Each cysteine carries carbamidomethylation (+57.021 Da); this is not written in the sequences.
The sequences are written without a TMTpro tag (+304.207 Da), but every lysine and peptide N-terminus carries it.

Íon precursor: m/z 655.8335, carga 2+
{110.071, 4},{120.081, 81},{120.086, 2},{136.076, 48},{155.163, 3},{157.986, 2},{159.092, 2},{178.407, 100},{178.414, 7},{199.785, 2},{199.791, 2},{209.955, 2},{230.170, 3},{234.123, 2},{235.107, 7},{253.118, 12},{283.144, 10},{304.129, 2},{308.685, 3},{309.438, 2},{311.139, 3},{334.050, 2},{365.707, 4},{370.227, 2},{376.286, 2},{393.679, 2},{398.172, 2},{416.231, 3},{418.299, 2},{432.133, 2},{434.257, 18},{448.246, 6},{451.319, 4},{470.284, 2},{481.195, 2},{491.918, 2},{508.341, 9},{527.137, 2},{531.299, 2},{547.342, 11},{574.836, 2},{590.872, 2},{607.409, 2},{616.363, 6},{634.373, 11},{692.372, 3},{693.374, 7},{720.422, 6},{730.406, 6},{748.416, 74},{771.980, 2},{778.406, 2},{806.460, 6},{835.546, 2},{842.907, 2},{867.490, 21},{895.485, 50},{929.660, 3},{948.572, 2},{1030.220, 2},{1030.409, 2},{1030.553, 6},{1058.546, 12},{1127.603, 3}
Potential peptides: {"ELSNFYFS": 0.99}
Modified residues: only the fixed ones
Theoretical neutral mass: 1309.6515 Da
Mass error: +0.7 ppm
Cleavages seen: 6 of 7
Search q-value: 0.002
Observed mass: 1309.652 Da
Order not shown by the fragments: F7-S8
Labelled peaks:
immonium F	120.08
b4	748.42
b5	895.49
immonium Y	136.08
a5	867.49
b1	434.26
y2	253.12
b6	1058.55
b3	634.37
b2	547.34
int FY-CO	283.14
y2-H2O	235.11
a6	1030.55
b3-H2O	616.36
b4-H2O	730.41
a4	720.42
int FY	311.14
y3-H2O	398.17

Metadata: The sample was obtained from Homo sapiens. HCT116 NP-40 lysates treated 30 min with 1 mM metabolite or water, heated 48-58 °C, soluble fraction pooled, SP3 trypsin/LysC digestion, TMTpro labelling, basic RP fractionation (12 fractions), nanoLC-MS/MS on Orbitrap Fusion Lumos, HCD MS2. Experimental condition: strain: HCT116; material: cell lysate; extract: soluble fraction after 48-58 °C heat gradient; multiplexed treatments: water control, O-acetyl-ADP-ribose, ADP-ribose, nicotinamide, NAD, AMP (1 mM each). The sample was digested using trypsin. Mass spectrometer Orbitrap Fusion Lumos, fragmentation HCD.